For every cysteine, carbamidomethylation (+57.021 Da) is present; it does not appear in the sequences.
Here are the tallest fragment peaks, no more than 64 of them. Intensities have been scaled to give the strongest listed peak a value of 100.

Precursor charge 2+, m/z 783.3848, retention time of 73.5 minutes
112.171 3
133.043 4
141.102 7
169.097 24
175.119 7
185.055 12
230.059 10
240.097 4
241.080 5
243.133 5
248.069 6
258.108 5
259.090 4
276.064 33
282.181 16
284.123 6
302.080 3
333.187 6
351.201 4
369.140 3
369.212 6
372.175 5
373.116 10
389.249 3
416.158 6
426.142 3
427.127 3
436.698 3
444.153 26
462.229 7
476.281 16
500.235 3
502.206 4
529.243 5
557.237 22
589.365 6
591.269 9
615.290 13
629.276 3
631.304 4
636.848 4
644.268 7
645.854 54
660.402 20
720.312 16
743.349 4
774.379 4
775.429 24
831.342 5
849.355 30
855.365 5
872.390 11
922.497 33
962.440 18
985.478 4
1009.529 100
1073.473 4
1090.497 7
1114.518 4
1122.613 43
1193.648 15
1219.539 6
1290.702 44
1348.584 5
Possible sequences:
  CDPALSFDAISTLR, probability 0.99
Modified residues: only the fixed ones; Elemental formula: C67H108N18O23S; Theoretical neutral mass: 1564.7555 Da; Error: -0.3 ppm; Matched intensity: 71%; Backbone bonds with an ion: 11 of 13; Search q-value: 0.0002; From protein: Stromelysin-2 (MMP10, P09238); Protein positions: 289-302; Protein's organism: Homo sapiens; Order not fixed by the main ion series: C1-D2, T12-L13
Annotation: 133.043 -> a1+, 141.102 -> PA-CO internal, 169.097 -> PA internal, 175.119 -> y1+, 248.069 -> a2+, 276.064 -> b2+, 282.181 -> PAL internal, 284.123 -> DPA internal, 369.212 -> PALS internal, 373.116 -> b3+, 389.249 -> y3+, 416.158 -> a4+, 426.142 -> b4-H2O+, 444.153 -> b4+, 476.281 -> y4+, 529.243 -> a5+, 557.237 -> b5+, 589.365 -> y5+, 631.304 -> PALSFD internal, 636.848 -> y12-H2O++, 644.268 -> b6+, 645.854 -> y12++, 660.402 -> y6+, 774.379 -> p-H2O++, 775.429 -> y7+, 922.497 -> y8+, 1009.529 -> y9+, 1122.613 -> y10+, 1193.648 -> y11+, 1290.702 -> y12+

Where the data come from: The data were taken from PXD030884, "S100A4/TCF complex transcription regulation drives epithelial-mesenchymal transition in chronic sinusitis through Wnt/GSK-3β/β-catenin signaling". This sample is of Homo sapiens origin. Sample conditions: material: nasal mucosa tissue; clinical group: chronic rhinosinusitis. The protein sample was treated with trypsin for digestion. Tandem mass spectra were obtained on Q Exactive HF by means of HCD fragmentation.